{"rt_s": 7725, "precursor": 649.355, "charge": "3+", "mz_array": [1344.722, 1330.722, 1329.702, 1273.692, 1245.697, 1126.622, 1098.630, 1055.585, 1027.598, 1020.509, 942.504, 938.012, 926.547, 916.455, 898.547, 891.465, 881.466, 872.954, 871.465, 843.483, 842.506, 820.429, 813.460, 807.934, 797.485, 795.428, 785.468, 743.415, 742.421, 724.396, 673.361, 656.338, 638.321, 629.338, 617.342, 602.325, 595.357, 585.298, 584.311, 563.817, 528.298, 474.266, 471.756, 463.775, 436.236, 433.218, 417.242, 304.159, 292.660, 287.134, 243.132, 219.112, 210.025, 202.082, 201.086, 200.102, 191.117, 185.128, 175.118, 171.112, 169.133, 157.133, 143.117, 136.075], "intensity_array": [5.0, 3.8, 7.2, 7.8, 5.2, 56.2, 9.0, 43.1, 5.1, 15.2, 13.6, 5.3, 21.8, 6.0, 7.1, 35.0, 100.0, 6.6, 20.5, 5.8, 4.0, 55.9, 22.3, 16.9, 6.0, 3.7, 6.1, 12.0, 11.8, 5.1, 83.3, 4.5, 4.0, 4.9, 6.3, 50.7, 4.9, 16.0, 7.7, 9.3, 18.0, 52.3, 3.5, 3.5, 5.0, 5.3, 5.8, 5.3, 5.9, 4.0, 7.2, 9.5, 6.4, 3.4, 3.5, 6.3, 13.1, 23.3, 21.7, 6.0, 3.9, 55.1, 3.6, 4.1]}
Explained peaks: y1 175.12 | y2 304.16 | y3 417.24 | y4 474.27 | y5 602.33 | y6 673.36 | y7 820.43 | y8 891.47 | y9 1020.51 | y12 1329.70 | y13(2+) 743.42 | y14(2+) 807.93 | y15(2+) 881.47 | y16(2+) 938.01 | b2 185.13 | b5 617.34 | b7 813.46 | b8 926.55 | b8(2+) 463.78 | b9 1055.59 | b9(2+) 528.30 | b10 1126.62 | b10(2+) 563.82 | b11 1273.69 | b12 1344.72 | y2-NH3 287.13 | y5-H2O 584.31 | y5-NH3 585.30 | y5-H2O(2+) 292.66 | y6-NH3 656.34 | y15-NH3(2+) 872.95 | a2 157.13 | a7 785.47 | a8 898.55 | a9 1027.60 | a10 1098.63 | a11 1245.70 | int(GL-CO) 143.12 | int(GL) 171.11 | int(AF-CO) 191.12 | int(AQ) 200.10 | int(EA) 201.09 | int(AF) 219.11 | int(LE) 243.13 | int(FER) 433.22
Ranked matches:
- ALFERPVLEAFAQGLER	99%
Molecular formula: C89H140N24O25
Matched intensity: 88%
Backbone bonds with an ion: 15 of 16
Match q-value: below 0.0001
Protein match: Pyoverdine synthetase D (pvdD, Q9I182)
Order not fixed by the main ion series: P6-V7

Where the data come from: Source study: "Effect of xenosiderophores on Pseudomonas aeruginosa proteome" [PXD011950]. In terms of species, the sample is from Pseudomonas aeruginosa PAO1. Conditions of this sample: strain: PAO1; material: cell lysate; medium: iron-starvation medium. Peptides were generated by digestion with trypsin. Measured on Q Exactive.